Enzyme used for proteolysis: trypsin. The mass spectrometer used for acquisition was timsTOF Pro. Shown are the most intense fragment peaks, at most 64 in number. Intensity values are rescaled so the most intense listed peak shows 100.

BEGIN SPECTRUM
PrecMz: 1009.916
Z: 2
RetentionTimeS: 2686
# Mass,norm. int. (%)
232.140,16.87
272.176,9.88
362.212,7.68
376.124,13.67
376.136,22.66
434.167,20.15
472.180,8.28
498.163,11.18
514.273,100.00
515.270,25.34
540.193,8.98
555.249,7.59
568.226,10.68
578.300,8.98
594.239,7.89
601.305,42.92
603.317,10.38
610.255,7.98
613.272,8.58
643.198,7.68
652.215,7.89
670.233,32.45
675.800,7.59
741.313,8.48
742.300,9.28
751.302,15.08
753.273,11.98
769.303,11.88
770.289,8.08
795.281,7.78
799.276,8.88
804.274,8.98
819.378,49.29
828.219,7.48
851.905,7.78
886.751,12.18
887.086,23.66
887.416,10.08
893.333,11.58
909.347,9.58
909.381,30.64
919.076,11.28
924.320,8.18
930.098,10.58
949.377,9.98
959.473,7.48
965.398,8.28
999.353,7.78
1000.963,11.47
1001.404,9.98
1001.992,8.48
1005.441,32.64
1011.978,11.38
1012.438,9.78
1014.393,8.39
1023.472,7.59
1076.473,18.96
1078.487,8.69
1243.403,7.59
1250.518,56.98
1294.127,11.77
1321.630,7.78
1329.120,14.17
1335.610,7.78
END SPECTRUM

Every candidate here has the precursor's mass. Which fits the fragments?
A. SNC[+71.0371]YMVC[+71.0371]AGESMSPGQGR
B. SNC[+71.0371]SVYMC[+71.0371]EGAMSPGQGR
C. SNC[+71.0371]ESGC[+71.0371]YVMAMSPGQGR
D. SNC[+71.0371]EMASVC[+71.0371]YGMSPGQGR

Answer A: SNC[+71.0371]YMVC[+71.0371]AGESMSPGQGR.

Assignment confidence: 99%
Peak labels:
  232.140 y2
  376.124 b3
  514.273 y5
  568.226 C[+71.0371]YMV internal
  601.305 y6
  652.215 b5-H2O
  670.233 b5
  751.302 b6-H2O
  769.303 b6
  819.378 y8
  909.381 y16 2+
  1001.404 parent-NH3 2+
  1005.441 y10
  1014.393 b8
  1076.473 y11
  1250.518 y12